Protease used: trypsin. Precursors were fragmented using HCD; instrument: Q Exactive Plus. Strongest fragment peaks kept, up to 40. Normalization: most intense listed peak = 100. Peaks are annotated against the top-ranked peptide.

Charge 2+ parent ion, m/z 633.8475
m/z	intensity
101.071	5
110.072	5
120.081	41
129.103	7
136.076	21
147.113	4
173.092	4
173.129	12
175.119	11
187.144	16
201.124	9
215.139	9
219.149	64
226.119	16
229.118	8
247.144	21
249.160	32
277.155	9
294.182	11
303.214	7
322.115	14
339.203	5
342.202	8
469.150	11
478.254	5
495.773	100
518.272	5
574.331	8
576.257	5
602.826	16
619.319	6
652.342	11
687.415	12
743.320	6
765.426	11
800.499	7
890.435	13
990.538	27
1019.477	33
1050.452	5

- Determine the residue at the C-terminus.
  R, arginine.

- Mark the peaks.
  175.119 y1, 303.214 y2, 652.342 y5, 765.426 y6, 990.538 y8, 495.773 y8(2+), 277.155 b2, 249.160 a2, 339.203 int(LPQ), 101.071 Q immonium, 136.076 Y immonium

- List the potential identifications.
    YLPQLGYEKR - high, 98%

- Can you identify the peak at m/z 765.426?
  Ion: y6. m/z: 765.426. Corresponds to the last 6 residues (LGYEKR), charge 1+.